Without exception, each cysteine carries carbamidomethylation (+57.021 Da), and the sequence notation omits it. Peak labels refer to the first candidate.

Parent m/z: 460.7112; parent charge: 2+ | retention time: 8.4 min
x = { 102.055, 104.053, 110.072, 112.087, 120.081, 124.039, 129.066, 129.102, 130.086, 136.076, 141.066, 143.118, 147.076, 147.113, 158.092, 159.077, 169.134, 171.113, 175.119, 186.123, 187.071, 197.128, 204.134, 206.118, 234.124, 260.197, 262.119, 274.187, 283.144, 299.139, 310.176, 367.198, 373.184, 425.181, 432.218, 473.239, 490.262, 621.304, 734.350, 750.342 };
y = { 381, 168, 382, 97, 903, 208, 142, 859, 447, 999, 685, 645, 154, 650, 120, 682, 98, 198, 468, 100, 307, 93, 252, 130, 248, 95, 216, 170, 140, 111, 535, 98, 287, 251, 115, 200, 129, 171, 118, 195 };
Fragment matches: 102.06 imm(E) | 120.08 imm(F) | 129.10 y1-H2O | 130.09 y1-NH3 | 136.08 imm(Y) | 147.11 y1 | 159.08 a2 | 187.07 b2 | 310.18 y2 | 425.18 int(NFY) | 473.24 y3 | 734.35 y5
Top hit: GENFYYK
Match confidence: 0.90
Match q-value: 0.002
Source protein: Papilin (PAPLN, O95428)
Protein positions: 124-130
Species: Homo sapiens
Neutral mass: 919.408 Da
Residues the ladder does not order: G1-E2, N3-F4

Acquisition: The origin of the sample is Homo sapiens. Sample conditions: clinical group: pseudoexfoliation glaucoma. Protease for the digest: trypsin. For these measurements the instrument was Q Exactive and fragmentation was done by HCD.